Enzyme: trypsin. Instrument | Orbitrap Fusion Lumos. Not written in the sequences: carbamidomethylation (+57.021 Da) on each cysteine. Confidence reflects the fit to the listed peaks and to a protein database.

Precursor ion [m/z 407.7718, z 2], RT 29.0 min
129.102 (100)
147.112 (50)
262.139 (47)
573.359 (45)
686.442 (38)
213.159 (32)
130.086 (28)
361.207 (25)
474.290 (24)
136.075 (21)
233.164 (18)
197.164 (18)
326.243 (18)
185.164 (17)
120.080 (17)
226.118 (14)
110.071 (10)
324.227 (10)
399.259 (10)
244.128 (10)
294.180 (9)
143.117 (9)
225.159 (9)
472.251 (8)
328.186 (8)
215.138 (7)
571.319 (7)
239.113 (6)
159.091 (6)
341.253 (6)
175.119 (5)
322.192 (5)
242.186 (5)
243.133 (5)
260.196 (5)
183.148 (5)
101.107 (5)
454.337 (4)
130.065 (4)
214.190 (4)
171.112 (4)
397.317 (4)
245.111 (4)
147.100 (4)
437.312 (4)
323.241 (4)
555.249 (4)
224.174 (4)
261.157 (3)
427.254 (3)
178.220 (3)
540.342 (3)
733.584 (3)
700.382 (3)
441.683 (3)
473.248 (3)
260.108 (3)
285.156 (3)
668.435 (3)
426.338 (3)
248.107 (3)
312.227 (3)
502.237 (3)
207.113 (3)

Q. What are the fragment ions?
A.
129.102,y1-H2O
147.112,y1
262.139,y2
573.359,y5
686.442,y6
213.159,internal LV
130.086,y1-NH3
361.207,y3
474.290,y4
326.243,internal LVL
185.164,internal LV-CO
324.227,b3-NH3
399.259,precursor-NH3++
244.128,y2-H2O
225.159,b2-NH3
328.186,internal LVD
341.253,b3
242.186,b2
101.107,a1
454.337,b4
214.190,a2
245.111,y2-NH3
437.312,b4-NH3
323.241,b3-H2O
224.174,b2-H2O
427.254,internal VLVD
668.435,b6
312.227,internal VLV

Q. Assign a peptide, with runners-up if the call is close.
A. KLVLVDK 0.99

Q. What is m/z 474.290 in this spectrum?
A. The annotation at m/z 474.290 is y4, which stands for the last 4 residues (LVDK), charge 1+.

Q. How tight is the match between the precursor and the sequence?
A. Against the calculated m/z of 407.7735, the error is -4.1 ppm.

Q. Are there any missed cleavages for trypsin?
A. The enzyme failed to cut after K1, giving a count of 1.